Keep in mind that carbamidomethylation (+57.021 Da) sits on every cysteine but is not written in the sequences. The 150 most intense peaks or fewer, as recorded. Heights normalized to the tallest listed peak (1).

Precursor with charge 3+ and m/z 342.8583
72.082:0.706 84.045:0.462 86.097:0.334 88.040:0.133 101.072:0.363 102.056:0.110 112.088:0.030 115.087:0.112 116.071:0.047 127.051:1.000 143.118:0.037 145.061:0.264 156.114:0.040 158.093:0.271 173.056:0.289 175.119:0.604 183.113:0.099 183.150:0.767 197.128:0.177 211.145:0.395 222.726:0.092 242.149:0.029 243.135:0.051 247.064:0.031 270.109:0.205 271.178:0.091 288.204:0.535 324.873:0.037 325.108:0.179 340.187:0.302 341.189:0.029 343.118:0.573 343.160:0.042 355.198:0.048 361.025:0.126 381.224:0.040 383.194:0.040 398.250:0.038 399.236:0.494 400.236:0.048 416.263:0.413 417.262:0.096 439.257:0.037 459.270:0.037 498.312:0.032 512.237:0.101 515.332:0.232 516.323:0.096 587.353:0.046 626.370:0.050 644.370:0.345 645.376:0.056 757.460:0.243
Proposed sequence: GDPLEVQIR
Probability: 99%
Mods: none
Precursor error: +2.4 ppm
Intensity explained: 74%
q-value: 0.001
From protein: GTP pyrophosphokinase (relA, O54408)
Residues: 320-328
Protein's organism: Bacillus subtilis
Order not fixed by the main ion series: G1-D2
Annotation:
ion	m/z
Imm-V	72.08
Imm-E-H2O	84.05
Imm-L/I	86.10
Imm-D	88.04
Imm-Q	101.07
Imm-E	102.06
Imm-R-NH3	112.09
a2	145.06
y1-NH3	158.09
b2	173.06
y1	175.12
internal-PL-CO	183.15
internal-PL	211.15
internal-QI	242.15
internal-LE	243.14
b3	270.11
y2-NH3	271.18
y2	288.20
internal-PLE	340.19
internal-PLE M+1	341.19
a4	355.20
b4	383.19
y3-H2O	398.25
y3-NH3	399.24
y3-NH3 M+1	400.24
y3	416.26
y3 M+1	417.26
internal-PLEV	439.26
b5	512.24
y4	515.33
y5-H2O	626.37
y5	644.37
y5 M+1	645.38
y6	757.46

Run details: The proteins had been digested by trypsin. Ion dissociation was performed by HCD.